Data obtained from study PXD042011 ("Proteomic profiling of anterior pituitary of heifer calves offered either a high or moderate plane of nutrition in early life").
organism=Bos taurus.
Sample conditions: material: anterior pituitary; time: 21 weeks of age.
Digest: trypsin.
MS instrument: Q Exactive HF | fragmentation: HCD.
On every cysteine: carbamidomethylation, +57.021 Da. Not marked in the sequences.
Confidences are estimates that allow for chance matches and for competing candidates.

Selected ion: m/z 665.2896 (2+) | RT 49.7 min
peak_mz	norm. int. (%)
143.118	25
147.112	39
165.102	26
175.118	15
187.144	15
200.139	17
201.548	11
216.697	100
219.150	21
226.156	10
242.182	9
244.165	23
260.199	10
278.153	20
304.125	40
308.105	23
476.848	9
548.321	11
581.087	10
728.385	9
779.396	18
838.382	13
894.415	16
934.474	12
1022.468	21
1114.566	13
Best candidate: FCQDLPCFSR (probable, 90%)
PTMs: only the fixed ones; Precursor error: +0.4 ppm; Share of listed intensity explained: 14%; Protein: Histone acetyltransferase type B catalytic subunit (HAT1, A0A3S5ZPM2); Protein positions: 322-331; Organism: Bos taurus; Neutral mass: 1328.565 Da; Residues the ladder does not order: F1-C2, D4-S9
Peaks accounted for:
308.11: b2
1022.47: y8
894.42: y7
175.12: y1